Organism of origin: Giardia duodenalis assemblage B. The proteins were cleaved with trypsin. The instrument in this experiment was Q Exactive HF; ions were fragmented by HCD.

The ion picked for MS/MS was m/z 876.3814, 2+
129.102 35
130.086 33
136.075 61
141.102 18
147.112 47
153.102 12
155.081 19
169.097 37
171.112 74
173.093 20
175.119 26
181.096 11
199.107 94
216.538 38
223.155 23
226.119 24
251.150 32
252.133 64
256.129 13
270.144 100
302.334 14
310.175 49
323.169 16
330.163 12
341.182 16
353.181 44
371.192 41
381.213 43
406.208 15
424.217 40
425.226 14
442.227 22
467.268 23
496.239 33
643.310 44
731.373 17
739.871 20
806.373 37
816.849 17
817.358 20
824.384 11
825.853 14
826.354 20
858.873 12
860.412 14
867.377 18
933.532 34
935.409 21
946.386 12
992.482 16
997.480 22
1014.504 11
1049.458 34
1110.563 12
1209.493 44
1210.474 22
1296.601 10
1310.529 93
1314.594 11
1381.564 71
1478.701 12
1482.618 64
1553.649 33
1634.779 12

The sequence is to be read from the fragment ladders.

With m/z 876.3814 and charge 2+, the precursor has a neutral mass of 1750.748 Da.

Reading the y ions from the C-terminus, with water plus a proton (19.018) as the start:
y1 147.112: +128.094 = K
y2 310.175: +163.063 = Y
y3 381.213: +71.038 = A
y4 496.239: +115.026 = D
y5 643.310: +147.071 = F
y6 806.373: +163.063 = Y
y7 935.409: +129.036 = E
y8 1049.458: +114.049 = N
y9 1209.493: +160.035 = C(+57.02)
y10 1310.529: +101.036 = T
y11 1381.564: +71.035 = A
y12 1482.618: +101.054 = T
y13 1553.649: +71.031 = A
From the final y ion to the whole peptide (MH+): 198.11 = perhaps P + T (order unknown)

Stepping through the b ions from the N-terminus, beginning from a proton (1.007):
b2 199.107: +198.100 = perhaps P + T (order unknown)
b3 270.144: +71.037 = A
b4 371.192: +101.048 = T
b5 442.227: +71.035 = A
b ion 817.358: +375.131 = a gap, left open
b ion 946.386: +129.028 = E

These singly charged ions give only part of the sequence: <gap 198.100>ATATC(+57.02)NEYFDAYK.

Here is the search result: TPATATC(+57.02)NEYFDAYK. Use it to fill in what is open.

- TP: calculated 198.100, observed 198.100
Peptide mass: 1750.751 Da (calculated).

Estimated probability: 0.99
Peak labels:
m/z 129.102: y(1)-H2O
m/z 130.086: y(1)-NH3
m/z 136.075: Y immonium
m/z 141.102: int PA-CO
m/z 147.112: y(1)
m/z 155.081: int AT-H2O
m/z 169.097: int PA
m/z 171.112: a(2)
m/z 173.093: int AT
m/z 181.096: b(2)-H2O
m/z 199.107: b(2)
m/z 252.133: b(3)-H2O
m/z 270.144: b(3)
m/z 310.175: y(2)
m/z 341.182: int PATA
m/z 353.181: b(4)-H2O
m/z 371.192: b(4)
m/z 381.213: y(3)
m/z 424.217: b(5)-H2O
m/z 442.227: b(5)
m/z 496.239: y(4)
m/z 643.310: y(5)
m/z 806.373: y(6)
m/z 816.849: y(14)-H2O 2+
m/z 817.358: b(8)
m/z 825.853: y(14) 2+
m/z 826.354: y(14) 2+ 13C
m/z 867.377: p-H2O 2+
m/z 935.409: y(7)
m/z 946.386: b(9)
m/z 1049.458: y(8)
m/z 1209.493: y(9)
m/z 1310.529: y(10)
m/z 1381.564: y(11)
m/z 1482.618: y(12)
m/z 1553.649: y(13)